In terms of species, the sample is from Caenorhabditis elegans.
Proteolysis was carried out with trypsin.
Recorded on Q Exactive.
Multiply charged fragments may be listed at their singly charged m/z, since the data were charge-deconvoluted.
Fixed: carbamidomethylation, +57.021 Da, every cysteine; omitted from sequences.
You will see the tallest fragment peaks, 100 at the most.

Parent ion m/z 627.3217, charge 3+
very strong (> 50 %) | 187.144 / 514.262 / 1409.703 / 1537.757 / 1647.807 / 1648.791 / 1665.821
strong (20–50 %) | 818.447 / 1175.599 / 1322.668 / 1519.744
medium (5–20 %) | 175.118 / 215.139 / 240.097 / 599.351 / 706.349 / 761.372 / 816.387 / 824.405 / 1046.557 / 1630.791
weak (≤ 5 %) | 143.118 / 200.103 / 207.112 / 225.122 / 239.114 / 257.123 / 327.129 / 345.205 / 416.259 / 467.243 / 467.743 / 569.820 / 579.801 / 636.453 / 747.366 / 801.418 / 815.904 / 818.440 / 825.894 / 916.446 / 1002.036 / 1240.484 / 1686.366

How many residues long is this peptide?
16 amino acid residues.

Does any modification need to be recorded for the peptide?
No, there is none to report.

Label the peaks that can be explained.
y1 +R at 175.118 | y6(2+) at 345.205 | y7 +E at 818.447 | y8(2+) +D at 467.243 | y9 +I at 1046.557 | y10 +E at 1175.599 | y11 +F at 1322.668 | y12 +S at 1409.703 | y13 +Q at 1537.757 | y14 +Q at 1665.821 | b2 +TL at 215.139 | y7-NH3 at 801.418 | y8-NH3 at 916.446 | y13-H2O at 1519.744 | y14-H2O at 1647.807 | y14-NH3 at 1648.791 | y14-H2O(2+) at 824.405 | b7-H2O at 816.387 | a2 at 187.144 | internal-QQ at 257.123 | y8(2+) 13C at 467.743

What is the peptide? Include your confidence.
TLQQSFEIDETVASRR
Estimated confidence: very strong, 99%

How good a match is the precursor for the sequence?
The computed m/z is 627.3218; the error is therefore -0.2 ppm.

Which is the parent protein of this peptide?
Sorting nexin lst-4 (lst-4, Q8I4E2), residues 422 to 437.

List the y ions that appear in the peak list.
y1, y6, y7, y8, y9, y10, y11, y12, y13 and y14.

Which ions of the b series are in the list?
b2.